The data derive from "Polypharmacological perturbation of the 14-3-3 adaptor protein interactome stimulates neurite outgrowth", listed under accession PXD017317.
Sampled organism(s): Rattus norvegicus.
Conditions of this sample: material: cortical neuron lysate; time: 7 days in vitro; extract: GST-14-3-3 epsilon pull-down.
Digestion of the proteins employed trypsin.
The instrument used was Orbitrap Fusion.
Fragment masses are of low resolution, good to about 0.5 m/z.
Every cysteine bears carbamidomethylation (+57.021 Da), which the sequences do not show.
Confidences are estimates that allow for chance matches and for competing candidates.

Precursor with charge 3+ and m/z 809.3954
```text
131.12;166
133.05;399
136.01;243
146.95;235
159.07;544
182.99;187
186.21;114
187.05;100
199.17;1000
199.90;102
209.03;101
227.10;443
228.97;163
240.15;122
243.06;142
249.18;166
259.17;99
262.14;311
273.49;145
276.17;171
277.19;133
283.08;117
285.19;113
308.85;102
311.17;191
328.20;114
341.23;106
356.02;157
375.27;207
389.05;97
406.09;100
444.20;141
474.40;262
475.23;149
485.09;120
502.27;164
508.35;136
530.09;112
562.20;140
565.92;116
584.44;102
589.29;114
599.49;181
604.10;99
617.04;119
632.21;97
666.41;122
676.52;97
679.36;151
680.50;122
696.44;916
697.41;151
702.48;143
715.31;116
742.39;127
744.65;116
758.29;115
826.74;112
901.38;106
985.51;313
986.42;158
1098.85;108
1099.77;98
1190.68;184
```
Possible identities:
- YFWSIPEEEFLCEPPLITR 0.99
Mods: only the fixed ones; Molecular formula: C115H164N24O32S; Calculated monoisotopic mass: 2425.1664 Da; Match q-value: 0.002; Observed mass: 2425.164 Da; Order not shown by the fragments: Y1-F2, W3-L11, C12-E13, T18-R19
What each peak is: 276.17 = y2; 502.27 = y4; 599.49 = y5; 696.44 = y6; 985.51 = y8; 311.17 = b2; 259.17 = y2-17; 283.08 = a2; 136.01 = Y immonium; 159.07 = W immonium; 986.42 = y8 M+1